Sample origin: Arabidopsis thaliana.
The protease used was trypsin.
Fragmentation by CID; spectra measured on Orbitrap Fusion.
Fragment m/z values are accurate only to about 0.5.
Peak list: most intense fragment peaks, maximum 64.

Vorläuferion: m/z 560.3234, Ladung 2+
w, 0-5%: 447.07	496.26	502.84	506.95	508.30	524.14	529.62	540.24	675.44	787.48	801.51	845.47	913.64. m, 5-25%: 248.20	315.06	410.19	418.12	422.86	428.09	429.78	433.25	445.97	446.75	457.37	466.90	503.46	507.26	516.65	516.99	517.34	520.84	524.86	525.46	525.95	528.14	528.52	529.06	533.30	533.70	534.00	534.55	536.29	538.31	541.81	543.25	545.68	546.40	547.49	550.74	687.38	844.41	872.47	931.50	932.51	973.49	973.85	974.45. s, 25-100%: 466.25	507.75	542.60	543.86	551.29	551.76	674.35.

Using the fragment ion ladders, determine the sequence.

Precursor: m/z 560.3234; charge: 2+; neutral mass: 1118.632 Da.

y series, reading in from the C-terminus, initial value water plus a proton (19.018):
y(n) 433.25: +414.23 = an unassigned stretch
y(n) 546.40: +113.15 = L/I
y(n) 674.35: +127.95 = K/Q
y(n) 787.48: +113.13 = L/I
y(n) 844.41: +56.93 = G
y(n) 931.50: +87.09 = S
Remainder from the last y ion to MH+: 188.14 = a gap, perhaps G + M, or S + T

Start at 1.007 (a proton) and follow the b series from the N-terminus:
b(n) 687.38: +686.37 = an unassigned stretch
b(n) 801.51: +114.13 = N
b(n) 872.47: +70.96 = A
b(n) 973.49: +101.02 = T
End of the b ladder to MH+ - H2O: 128.14 = K/Q

So far the sequence reads [188.14 Da]SGL(K/Q)LNAT(K/Q), with masses in place of the unread parts. L stands for leucine or isoleucine, which have the same mass.

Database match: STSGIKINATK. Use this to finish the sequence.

Gap 188.14 -> ST (188.080)
Total: 1118.630 Da calculated, 1118.632 Da from the precursor.

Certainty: 99%
Peak assignments: b4-18 (315.06), y8^2 (422.86), b5-18 (428.09), y4 (433.25), y9^2 (466.25), y10-18^2 (507.75), y10^2 (516.99), y5 (546.40), y5 isotope (547.49), parent-18^2 (551.29), y6 (674.35), y6 isotope (675.44), b7 (687.38), y7 (787.48), b8 (801.51), y8 (844.41), y8 isotope (845.47), b9 (872.47), y9-18 (913.64), y9 (931.50), y9 isotope (932.51), b10 (973.49)